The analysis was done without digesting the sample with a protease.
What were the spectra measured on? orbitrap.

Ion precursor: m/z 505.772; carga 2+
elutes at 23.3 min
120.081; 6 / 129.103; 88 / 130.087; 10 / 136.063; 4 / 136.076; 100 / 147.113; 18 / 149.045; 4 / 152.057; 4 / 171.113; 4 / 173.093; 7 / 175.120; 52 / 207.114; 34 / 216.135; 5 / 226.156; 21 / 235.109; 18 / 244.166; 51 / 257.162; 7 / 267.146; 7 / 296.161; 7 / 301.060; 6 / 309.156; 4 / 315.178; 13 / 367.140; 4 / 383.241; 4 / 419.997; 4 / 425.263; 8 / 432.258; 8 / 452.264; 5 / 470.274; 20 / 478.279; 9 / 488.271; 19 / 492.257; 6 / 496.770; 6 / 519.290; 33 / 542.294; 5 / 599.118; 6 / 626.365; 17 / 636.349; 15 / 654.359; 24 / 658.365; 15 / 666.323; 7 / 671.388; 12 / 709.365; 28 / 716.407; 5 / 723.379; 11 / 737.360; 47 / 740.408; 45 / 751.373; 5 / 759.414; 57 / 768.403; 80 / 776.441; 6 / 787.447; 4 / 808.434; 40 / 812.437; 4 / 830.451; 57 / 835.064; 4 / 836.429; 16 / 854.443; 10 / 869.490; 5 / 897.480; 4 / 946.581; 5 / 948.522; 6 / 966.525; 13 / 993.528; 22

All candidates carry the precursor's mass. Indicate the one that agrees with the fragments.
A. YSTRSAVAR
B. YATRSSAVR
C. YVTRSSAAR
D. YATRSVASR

Option B. Count of matched b and y ions: 3 for A, 9 for B, 2 for C and 7 for D.

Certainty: 99%
Assigned peaks:
136.076,Imm-Y
175.120,y1
207.114,a2
235.109,b2
257.162,y2-NH3
432.258,y4
492.257,b4
496.770,p-H2O²⁺
519.290,y5
658.365,y6-NH3
666.323,b6
709.365,a7
737.360,b7
759.414,y7-NH3
776.441,y7
808.434,a8
830.451,y8-NH3
836.429,b8